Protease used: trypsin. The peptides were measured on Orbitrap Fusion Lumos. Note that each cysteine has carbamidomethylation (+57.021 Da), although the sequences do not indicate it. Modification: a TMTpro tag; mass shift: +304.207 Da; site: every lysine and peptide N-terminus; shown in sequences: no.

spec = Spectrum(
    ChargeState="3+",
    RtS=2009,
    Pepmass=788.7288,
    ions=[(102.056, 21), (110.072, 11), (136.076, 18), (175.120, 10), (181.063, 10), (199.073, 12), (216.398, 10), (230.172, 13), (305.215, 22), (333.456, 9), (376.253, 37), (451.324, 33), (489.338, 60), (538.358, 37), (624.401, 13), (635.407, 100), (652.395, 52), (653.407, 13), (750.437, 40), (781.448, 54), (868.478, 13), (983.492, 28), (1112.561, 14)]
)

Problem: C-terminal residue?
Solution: K (lysine).

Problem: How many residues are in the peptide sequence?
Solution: A total of 15 residues.

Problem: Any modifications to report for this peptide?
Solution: None to report.

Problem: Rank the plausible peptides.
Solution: {"ALYESDENCEVDPSK": "99%"}

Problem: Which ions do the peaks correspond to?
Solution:
  451.324 y1 +K
  538.358 y2 +S
  635.407 y3 +P
  750.437 y4 +D
  376.253 b1 +A
  489.338 b2 +L
  652.395 b3 +Y
  781.448 b4 +E
  868.478 b5 +S
  983.492 b6 +D
  1112.561 b7 +E
  624.401 a3
  102.056 immonium E
  136.076 immonium Y
  305.215 tag ion